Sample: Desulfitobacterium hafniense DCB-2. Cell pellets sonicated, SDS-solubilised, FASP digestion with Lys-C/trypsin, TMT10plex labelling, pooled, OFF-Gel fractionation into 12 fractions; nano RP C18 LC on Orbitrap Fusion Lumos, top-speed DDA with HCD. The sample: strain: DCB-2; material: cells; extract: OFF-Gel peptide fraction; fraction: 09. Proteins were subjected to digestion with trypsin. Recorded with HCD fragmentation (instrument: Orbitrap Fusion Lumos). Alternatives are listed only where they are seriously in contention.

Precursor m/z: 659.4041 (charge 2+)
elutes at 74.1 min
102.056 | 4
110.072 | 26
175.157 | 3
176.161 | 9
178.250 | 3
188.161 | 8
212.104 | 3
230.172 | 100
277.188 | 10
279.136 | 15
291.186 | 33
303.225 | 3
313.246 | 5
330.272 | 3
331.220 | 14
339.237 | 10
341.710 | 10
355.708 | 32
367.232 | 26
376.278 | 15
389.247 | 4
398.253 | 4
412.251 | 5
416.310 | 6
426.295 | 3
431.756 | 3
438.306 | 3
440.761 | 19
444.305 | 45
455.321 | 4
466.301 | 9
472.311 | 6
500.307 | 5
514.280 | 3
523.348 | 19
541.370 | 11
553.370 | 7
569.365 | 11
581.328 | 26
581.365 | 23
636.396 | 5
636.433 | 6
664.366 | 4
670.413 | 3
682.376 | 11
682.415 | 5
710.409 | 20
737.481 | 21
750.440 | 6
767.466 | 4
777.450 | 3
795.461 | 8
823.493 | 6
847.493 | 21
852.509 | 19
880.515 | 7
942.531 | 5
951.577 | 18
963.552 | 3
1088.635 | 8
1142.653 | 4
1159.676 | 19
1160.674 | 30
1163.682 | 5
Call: [+229.1629]-HVDTIFK[+229.1629]
Estimated confidence: firm, 99%
Modified residues: a TMT 6/10/11-plex tag on the N-terminus and a TMT 6/10/11-plex tag on K7
Error: +5.9 ppm
Bond coverage: 6 of 6
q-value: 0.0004
From protein: Adenylosuccinate lyase (Dhaf_1473, B8FP00)
Position in protein: 420-426
Taxon: Desulfitobacterium hafniense
Residues whose order the peaks leave open: none
Ion assignments: intact tag (230.172) | imm(H) (110.072) | b_1 (367.232) | b_3 (581.328) | y_4 (737.481) | y_5 (852.509) | y_2 (523.348) | y_6 (951.577) | y_1 (376.278) | b_4 (682.376) | a_1 (339.237) | b_2 (466.301) | b_5 (795.461) | y_3 (636.433) | b_6 (942.531) | b_4-H2O (664.366) | a_5 (767.466) | a_2 (438.306) | b_5-H2O (777.450)